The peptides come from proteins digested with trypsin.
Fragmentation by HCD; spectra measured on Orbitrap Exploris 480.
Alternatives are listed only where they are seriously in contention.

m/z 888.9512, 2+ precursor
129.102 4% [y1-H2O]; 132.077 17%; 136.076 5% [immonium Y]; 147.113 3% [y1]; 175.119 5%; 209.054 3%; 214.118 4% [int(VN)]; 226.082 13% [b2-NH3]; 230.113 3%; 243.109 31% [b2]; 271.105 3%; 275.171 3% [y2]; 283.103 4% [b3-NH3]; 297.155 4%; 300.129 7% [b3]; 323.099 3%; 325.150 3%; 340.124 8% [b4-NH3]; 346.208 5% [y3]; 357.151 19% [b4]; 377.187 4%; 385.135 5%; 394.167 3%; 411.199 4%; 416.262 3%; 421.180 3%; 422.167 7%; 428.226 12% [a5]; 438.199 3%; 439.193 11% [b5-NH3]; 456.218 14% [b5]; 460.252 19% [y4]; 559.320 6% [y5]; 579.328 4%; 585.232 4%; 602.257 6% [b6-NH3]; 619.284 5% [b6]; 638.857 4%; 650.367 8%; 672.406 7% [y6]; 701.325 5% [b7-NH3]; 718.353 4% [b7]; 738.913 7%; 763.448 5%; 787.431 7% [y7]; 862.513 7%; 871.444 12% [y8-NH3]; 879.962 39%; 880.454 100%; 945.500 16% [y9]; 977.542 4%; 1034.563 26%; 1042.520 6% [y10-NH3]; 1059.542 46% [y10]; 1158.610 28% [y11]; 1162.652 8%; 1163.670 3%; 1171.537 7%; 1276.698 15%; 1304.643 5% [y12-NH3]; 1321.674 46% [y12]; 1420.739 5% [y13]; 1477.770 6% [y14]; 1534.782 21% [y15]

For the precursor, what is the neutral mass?
Applying (m/z − 1.00728) × 2 yields 1775.888 Da.

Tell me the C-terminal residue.
K, lysine.

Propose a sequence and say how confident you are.
NQGGVYVNGTDLVNAQK
Estimated probability: 99%
Likely also present: QGDTVNKGDVIAYIQR, 2+, precursor 888.97. Ions: y1 175.119, y3 416.262, y4 579.328, y6 763.448, y7 862.513, y8 977.542, y9 1034.563, y10 1162.652, y11 1276.698